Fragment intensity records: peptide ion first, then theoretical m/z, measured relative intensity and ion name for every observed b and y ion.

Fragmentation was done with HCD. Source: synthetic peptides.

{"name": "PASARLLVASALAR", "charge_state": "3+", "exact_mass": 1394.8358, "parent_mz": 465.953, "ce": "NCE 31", "ions": [[169.097,98,"b2"],[175.119,124,"y1"],[242.137,17,"b5^2"],[246.156,34,"y2"],[294.677,9,"y6^2"],[298.679,35,"b6^2"],[355.221,177,"b7^2"],[359.240,81,"y3"],[404.756,89,"b8^2"],[430.277,101,"y4"],[440.274,35,"b9^2"],[483.267,15,"b5"],[483.790,21,"b10^2"],[517.309,225,"y5"],[535.346,11,"y10^2"],[570.864,49,"y11^2"],[588.346,240,"y6"],[596.352,38,"b6"],[614.380,731,"y12^2"],[649.899,999,"y13^2"],[687.415,86,"y7"],[709.436,109,"b7"],[800.499,17,"y8"],[808.504,61,"b8"],[879.541,20,"b9"],[913.583,12,"y9"]]}

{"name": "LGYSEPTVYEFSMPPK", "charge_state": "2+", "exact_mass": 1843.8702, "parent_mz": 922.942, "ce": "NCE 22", "ions": [[334.176,94,"b3"],[341.218,336,"y3"],[421.208,73,"b4"],[550.251,456,"b5"],[559.291,26,"y5"],[648.321,99,"y11^2"],[706.359,27,"y6"],[712.842,19,"y12^2"],[756.358,20,"y13^2"],[835.402,58,"y7"],[837.890,140,"y14^2"],[847.420,108,"b8"],[866.400,57,"y15^2"],[998.465,244,"y8"],[1198.581,33,"y10"],[1295.634,999,"y11"],[1424.677,76,"y12"],[1504.667,26,"b13"],[1511.709,61,"y13"]]}

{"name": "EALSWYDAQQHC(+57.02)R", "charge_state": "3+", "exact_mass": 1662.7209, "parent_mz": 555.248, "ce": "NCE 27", "ions": [[175.119,24,"y1"],[201.087,143,"b2"],[314.171,23,"b3"],[335.150,84,"y2"],[364.666,14,"y5^2"],[400.185,138,"y6^2"],[401.203,5,"b4"],[457.698,199,"y7^2"],[472.209,91,"y3"],[539.230,999,"y8^2"],[600.267,92,"y4"],[632.270,648,"y9^2"],[675.786,899,"y10^2"],[728.326,68,"y5"],[732.328,286,"y11^2"],[767.846,43,"y12^2"],[799.363,93,"y6"],[914.390,153,"y7"],[1077.453,110,"y8"],[1263.532,5,"y9"]]}

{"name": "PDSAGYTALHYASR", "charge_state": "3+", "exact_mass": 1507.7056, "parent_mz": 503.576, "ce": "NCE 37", "ions": [[175.119,605,"y1"],[213.087,574,"b2"],[262.151,102,"y2"],[300.119,221,"b3"],[317.159,395,"y5^2"],[333.188,380,"y3"],[459.743,171,"y8^2"],[496.251,999,"y4"],[569.786,112,"y10^2"],[633.310,915,"y5"],[706.334,131,"y13^2"],[746.394,514,"y6"],[817.432,649,"y7"],[918.479,613,"y8"],[1081.542,165,"y9"],[1138.564,210,"y10"]]}

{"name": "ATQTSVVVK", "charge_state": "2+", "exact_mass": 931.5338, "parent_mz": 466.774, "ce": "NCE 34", "ions": [[147.113,999,"y1"],[173.092,332,"b2"],[246.181,655,"y2"],[345.250,405,"y3"],[444.318,107,"y4"],[531.350,360,"y5"],[632.398,642,"y6"],[760.456,306,"y7"]]}

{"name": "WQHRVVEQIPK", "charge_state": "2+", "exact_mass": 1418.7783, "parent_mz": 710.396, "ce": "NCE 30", "ions": [[147.113,82,"y1"],[244.166,999,"y2"],[315.145,8,"b2"],[357.250,43,"y3"],[468.246,36,"b7^2"],[485.308,16,"y4"],[532.275,343,"b8^2"],[553.327,14,"y9^2"],[588.817,115,"b9^2"],[614.351,10,"y5"],[617.357,10,"y10^2"],[637.344,12,"b10^2"],[806.442,34,"b6"],[935.485,104,"b7"],[1063.543,188,"b8"],[1176.627,545,"b9"]]}

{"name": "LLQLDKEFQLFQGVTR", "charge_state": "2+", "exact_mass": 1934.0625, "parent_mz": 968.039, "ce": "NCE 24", "ions": [[175.119,212,"y1"],[227.175,200,"b2"],[276.167,285,"y2"],[355.234,947,"b3"],[375.235,82,"y3"],[432.257,522,"y4"],[468.318,243,"b4"],[560.315,411,"y5"],[583.345,556,"b5"],[676.870,363,"y11^2"],[707.383,654,"y6"],[711.440,215,"b6"],[734.383,180,"y12^2"],[752.414,19,"b12^2"],[780.925,29,"b13^2"],[790.925,364,"y13^2"],[820.468,513,"y7"],[840.483,578,"b7"],[854.954,999,"y14^2"],[911.497,303,"y15^2"],[948.526,617,"y8"],[987.551,310,"b8"],[1095.595,740,"y9"],[1115.609,216,"b9"],[1224.637,762,"y10"],[1228.694,196,"b10"],[1352.732,492,"y11"],[1375.762,131,"b11"],[1467.759,417,"y12"],[1503.821,139,"b12"],[1560.842,21,"b13"],[1580.843,232,"y13"],[1659.911,73,"b14"],[1708.902,44,"y14"],[1760.958,48,"b15"]]}